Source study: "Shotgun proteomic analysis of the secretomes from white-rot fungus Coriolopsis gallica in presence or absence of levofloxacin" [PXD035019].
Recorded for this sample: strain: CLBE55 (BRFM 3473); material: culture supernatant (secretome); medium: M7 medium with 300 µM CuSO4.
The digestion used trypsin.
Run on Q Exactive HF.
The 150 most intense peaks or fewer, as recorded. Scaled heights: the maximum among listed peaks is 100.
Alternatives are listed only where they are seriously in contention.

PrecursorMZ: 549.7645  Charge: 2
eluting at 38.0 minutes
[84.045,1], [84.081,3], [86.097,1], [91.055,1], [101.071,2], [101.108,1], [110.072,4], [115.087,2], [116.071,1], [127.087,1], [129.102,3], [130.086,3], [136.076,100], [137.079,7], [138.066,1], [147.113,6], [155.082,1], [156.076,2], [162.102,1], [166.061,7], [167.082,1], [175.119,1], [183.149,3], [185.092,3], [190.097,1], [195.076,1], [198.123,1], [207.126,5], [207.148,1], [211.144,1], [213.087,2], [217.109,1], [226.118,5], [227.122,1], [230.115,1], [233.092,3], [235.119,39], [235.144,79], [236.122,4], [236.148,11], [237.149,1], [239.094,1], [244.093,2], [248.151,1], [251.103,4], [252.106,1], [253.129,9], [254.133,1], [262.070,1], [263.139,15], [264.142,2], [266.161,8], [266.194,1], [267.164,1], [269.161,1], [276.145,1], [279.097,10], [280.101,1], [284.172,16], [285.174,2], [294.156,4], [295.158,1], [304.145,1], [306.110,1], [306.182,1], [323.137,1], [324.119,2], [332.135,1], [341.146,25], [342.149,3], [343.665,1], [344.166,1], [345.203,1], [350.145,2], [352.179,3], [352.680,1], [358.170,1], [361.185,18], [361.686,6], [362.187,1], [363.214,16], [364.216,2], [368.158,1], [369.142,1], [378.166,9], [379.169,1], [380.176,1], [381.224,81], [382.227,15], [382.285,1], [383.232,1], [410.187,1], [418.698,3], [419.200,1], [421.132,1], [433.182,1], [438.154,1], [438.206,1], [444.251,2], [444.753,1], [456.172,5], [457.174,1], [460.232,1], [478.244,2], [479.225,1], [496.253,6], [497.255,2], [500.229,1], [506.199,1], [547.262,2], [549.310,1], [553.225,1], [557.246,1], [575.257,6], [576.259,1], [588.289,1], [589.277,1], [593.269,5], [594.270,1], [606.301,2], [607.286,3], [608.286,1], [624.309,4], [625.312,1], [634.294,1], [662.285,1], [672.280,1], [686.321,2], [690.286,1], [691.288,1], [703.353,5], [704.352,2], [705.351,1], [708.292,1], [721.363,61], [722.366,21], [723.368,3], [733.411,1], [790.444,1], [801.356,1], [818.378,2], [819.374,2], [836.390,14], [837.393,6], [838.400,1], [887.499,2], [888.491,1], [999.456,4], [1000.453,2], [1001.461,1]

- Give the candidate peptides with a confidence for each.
  VYDPQDPHK
Confidence: firm, 99%

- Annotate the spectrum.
  84.045: immonium Q-NH3, 84.081: immonium K-NH3, 101.071: immonium Q, 101.108: immonium K, 110.072: immonium H, 129.102: y1-H2O, 130.086: y1-NH3, 136.076: immonium Y, 137.079: immonium Y+i, 147.113: y1, 185.092: int(DP-CO), 198.123: int(PQ-CO), 207.126: int(PH-CO), 213.087: int(DP), 226.118: int(PQ), 227.122: int(PQ)+i, 235.119: int(PH), 235.144: a2, 236.122: int(PH)+i, 236.148: a2+i, 237.149: a2+2i, 244.093: int(QD), 251.103: int(YD-CO), 252.106: int(YD-CO)+i, 263.139: b2, 264.142: b2+i, 266.161: y2-H2O, 267.164: y2-H2O+i, 279.097: int(YD), 280.101: int(YD)+i, 284.172: y2, 285.174: y2+i, 304.145: y5-NH3^2, 341.146: int(DPQ), 342.149: int(DPQ)+i, 350.145: int(DPH), 352.179: y6-H2O^2, 352.680: y6-H2O^2+i, 361.185: y6^2, 361.686: y6^2+i, 362.187: y6^2+2i, 363.214: y3-H2O, 364.216: y3-H2O+i, 378.166: b3, 379.169: b3+i, 380.176: b3+2i, 381.224: y3, 382.227: y3+i, 383.232: y3+2i, 410.187: y7-NH3^2, 418.698: y7^2, 419.200: y7^2+i, 456.172: int(DPQD), 457.174: int(DPQD)+i, 478.244: y4-H2O, 479.225: y4-NH3, 496.253: y4, 497.255: y4+i, 500.229: y8^2, 575.257: int(PQDPH), 576.259: int(PQDPH)+i, 606.301: y5-H2O, 607.286: y5-NH3, 608.286: y5-NH3+i, 624.309: y5, 625.312: y5+i, 703.353: y6-H2O, 704.352: y6-H2O+i, 705.351: y6-H2O+2i, 721.363: y6, 722.366: y6+i, 723.368: y6+2i, 818.378: y7-H2O, 819.374: y7-H2O+i, 836.390: y7, 837.393: y7+i, 838.400: y7+2i, 999.456: y8, 1000.453: y8+i, 1001.461: y8+2i